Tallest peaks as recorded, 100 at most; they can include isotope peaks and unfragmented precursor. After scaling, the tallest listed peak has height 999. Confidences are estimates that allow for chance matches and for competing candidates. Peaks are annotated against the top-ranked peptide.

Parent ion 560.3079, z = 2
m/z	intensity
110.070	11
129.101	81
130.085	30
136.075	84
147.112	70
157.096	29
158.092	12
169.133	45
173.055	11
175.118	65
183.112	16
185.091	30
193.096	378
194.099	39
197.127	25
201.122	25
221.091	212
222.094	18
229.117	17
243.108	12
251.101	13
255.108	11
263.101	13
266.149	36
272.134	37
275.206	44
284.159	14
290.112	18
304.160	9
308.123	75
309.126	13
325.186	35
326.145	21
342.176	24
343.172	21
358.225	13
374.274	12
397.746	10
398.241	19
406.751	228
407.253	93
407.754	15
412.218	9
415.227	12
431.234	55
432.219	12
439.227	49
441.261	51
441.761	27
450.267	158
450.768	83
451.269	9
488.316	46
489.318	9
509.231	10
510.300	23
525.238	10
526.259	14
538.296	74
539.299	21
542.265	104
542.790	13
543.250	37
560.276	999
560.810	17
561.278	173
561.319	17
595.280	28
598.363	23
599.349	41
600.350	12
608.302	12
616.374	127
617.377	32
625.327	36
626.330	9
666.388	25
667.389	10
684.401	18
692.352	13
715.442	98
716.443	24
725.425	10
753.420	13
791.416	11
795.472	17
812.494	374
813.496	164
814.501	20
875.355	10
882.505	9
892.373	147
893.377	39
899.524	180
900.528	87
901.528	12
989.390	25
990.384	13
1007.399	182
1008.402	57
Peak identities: 147.11 (y1 +K), 275.21 (y2 +K), 374.27 (y3 +V), 488.32 (y4 +N), 616.37 (y5 +Q), 715.44 (y6 +V), 358.23 (y6(2+)), 812.49 (y7 +P), 406.75 (y7(2+)), 899.52 (y8 +S), 450.27 (y8(2+)), 221.09 (b2 +GY), 308.12 (b3 +S), 129.10 (y1-H2O), 130.09 (y1-NH3), 599.35 (y5-NH3), 795.47 (y7-NH3), 398.24 (y7-NH3(2+)), 882.51 (y8-NH3), 441.26 (y8-H2O(2+)), 290.11 (b3-H2O), 193.10 (a2), 157.10 (int. SP-CO), 169.13 (int. PV-CO), 185.09 (int. SP), 197.13 (int. PV), 243.11 (int. QN), 251.10 (int. YS), 266.15 (int. SPV-H2O), 284.16 (int. SPV), 325.19 (int. PVQ), 342.18 (int. VQN), 412.22 (int. SPVQ), 439.23 (int. PVQN), 538.30 (int. PVQNV), 666.39 (int. PVQNVK), 136.08 (imm(Y)), 194.10 (a2+i), 222.09 (b2+i), 309.13 (b3+i), 407.25 (y7(2+)+i), 407.75 (y7(2+)+2i), 441.76 (y8-H2O(2+)+i), 450.77 (y8(2+)+i), 451.27 (y8(2+)+2i), 489.32 (y4+i), 539.30 (int. PVQNV+i), 600.35 (y5-NH3+i), 617.38 (y5+i), 667.39 (int. PVQNVK+i), 716.44 (y6+i), 813.50 (y7+i), 814.50 (y7+2i), 900.53 (y8+i), 901.53 (y8+2i)
Top hit: GYSPVQNVKK - 0.99
Modified residues: none
Molecular formula: C50H82N14O15
Precursor error: -6.4 ppm
Intensity explained: 59%
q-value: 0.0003
Organism: Flavobacterium johnsoniae
Stretches of unproven order: G1-Y2

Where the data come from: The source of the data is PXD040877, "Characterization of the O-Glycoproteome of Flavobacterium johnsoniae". Sample from Flavobacterium johnsoniae UW101. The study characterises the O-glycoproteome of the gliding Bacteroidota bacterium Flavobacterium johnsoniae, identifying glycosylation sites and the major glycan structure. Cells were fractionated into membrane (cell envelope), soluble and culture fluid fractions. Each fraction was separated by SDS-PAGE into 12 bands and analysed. The sample: strain: UW101; material: soluble fraction; extract: SDS-PAGE gel bands, trypsin digest. The protein sample was treated with trypsin for digestion. The measurements were made on Orbitrap Fusion Lumos.